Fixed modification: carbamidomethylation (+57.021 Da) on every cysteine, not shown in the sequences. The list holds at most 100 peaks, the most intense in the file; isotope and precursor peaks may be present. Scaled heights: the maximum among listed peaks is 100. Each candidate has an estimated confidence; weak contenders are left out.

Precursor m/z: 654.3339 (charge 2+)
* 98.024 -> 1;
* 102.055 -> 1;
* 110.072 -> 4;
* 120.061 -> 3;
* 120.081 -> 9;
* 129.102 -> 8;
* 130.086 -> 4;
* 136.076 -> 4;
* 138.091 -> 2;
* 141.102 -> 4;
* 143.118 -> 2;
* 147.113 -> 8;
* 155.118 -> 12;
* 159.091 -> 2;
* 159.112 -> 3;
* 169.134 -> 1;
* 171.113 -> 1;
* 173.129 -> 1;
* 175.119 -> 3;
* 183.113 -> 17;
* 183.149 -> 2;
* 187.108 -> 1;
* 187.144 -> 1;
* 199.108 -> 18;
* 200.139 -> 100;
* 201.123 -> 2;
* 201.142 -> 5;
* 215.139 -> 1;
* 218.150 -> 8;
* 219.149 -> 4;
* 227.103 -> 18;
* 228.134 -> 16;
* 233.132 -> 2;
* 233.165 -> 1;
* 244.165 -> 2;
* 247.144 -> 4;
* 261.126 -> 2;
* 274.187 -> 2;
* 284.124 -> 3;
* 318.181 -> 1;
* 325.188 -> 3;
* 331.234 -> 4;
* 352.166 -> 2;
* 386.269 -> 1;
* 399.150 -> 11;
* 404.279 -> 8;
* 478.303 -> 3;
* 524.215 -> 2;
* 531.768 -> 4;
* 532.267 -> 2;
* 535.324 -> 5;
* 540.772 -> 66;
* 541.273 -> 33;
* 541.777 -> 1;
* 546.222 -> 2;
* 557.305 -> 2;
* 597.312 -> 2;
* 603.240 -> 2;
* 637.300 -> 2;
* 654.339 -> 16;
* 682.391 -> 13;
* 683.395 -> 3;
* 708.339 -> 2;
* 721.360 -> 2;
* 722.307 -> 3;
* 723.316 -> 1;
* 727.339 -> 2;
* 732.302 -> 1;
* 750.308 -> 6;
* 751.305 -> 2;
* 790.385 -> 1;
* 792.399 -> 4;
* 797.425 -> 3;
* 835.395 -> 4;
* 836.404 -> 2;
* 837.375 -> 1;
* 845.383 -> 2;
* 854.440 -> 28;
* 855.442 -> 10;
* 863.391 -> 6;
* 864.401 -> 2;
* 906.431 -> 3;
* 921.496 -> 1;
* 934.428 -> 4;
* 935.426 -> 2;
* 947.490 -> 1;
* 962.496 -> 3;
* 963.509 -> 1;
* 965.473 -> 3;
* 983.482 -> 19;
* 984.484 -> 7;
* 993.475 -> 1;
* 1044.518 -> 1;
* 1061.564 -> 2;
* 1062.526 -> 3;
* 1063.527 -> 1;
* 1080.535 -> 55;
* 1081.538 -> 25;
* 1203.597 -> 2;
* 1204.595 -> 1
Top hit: NLPEGDFGFLAK [very strong]
PTMs: none | Mass error: -1.9 ppm | Explained intensity: 77% | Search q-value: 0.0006 | Neutral mass: 1306.653 Da
Ions assigned:
  200.139 a2
  540.772 y10^2
  1080.535 y10
  541.273 y10^2+i
  854.440 y8
  1081.538 y10+i
  983.482 y9
  199.108 internal PE-CO
  227.103 internal PE
  654.339 precursor^2
  228.134 b2
  682.391 y6
  399.150 internal PEGD
  855.442 y8+i
  120.081 imm(F)
  218.150 y2
  147.113 y1
  129.102 y1-H2O
  984.484 y9+i
  535.324 y5
  201.142 a2+i
  130.086 y1-NH3
  331.234 y3
  531.768 y10-H2O^2
  683.395 y6+i
  1062.526 y10-H2O
  325.188 b3
  797.425 y7
  284.124 internal PEG
  478.303 y4
  965.473 y9-H2O
  532.267 y10-H2O^2+i
  603.240 internal PEGDFG
  546.222 internal PEGDF
  597.312 y11^2
  201.123 y2-NH3
  352.166 internal FGF
  1063.527 y10-H2O+i
  318.181 internal GFL
  541.777 y10^2+2i
  102.055 imm(E)

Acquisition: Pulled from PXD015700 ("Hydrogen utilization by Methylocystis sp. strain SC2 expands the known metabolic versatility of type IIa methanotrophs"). In terms of species, the sample is from Methylocystis hydrogenophila. Conditions of this sample: strain: SC2; material: cells. Proteolysis: trypsin. Instrument: Q Exactive.